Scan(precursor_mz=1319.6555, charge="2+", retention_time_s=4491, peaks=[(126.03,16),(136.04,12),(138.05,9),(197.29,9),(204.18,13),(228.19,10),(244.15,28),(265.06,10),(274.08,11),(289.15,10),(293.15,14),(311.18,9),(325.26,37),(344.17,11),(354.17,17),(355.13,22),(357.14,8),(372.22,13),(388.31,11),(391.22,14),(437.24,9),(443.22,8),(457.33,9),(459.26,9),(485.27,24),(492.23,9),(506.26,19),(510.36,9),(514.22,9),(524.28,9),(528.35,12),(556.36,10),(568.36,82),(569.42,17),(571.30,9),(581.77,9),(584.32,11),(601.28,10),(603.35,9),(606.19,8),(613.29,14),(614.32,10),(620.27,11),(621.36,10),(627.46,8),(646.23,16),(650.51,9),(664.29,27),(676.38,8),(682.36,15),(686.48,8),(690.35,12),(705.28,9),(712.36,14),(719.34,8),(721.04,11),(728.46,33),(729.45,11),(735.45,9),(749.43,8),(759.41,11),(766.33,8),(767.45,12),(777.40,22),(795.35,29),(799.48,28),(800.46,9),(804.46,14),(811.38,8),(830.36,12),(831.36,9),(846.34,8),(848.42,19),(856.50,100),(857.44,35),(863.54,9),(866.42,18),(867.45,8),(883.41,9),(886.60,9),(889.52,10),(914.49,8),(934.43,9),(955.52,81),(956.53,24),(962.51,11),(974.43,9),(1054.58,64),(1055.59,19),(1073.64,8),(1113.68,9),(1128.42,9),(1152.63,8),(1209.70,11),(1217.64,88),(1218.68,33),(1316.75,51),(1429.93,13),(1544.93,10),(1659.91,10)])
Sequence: GTSYTGDIALDDIVYVVGAC[Carbamidomethyl]PVQPK
Chance of being right: 99%
Alternative assignments: none
Modifications: carbamidomethylation on C20
Calculated monoisotopic mass: 2637.2996 Da
Error: -1.2 ppm
Explained intensity: 57%
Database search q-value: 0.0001
Protein match: MAM domain-containing protein (A0A913XHK4)
Protein's organism: Exaiptasia diaphana
Measured neutral mass: 2637.296 Da
Order not fixed by the main ion series: G1-T5, G6-D7, P21-V22, P24-K25
Peak identities:
136.04	imm Y
228.19	b3-18
244.15	y2
354.17	y3-18
372.22	y3
391.22	b4-18
492.23	b5-18
510.36	b5
568.36	y5
569.42	y5 M+1
664.29	b7-18
682.36	b7
728.46	y6
729.45	y6 M+1
767.45	a8
777.40	b8-18
795.35	b8
799.48	y7
800.46	y7 M+1
848.42	b9-18
856.50	y8
857.44	y8 M+1
866.42	b9
867.45	b9 M+1
955.52	y9
956.53	y9 M+1
1054.58	y10
1055.59	y10 M+1
1217.64	y11
1218.68	y11 M+1
1316.75	y12
1429.93	y13
1544.93	y14
1659.91	y15

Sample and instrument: Sample source (organism): Exaiptasia diaphana. Experimental condition: material: host tissue fraction (symbionts removed). Cleavage enzyme: trypsin. The instrument in this experiment was Orbitrap Fusion Lumos; ions were fragmented by HCD. Fragment tolerance: 0.5 m/z.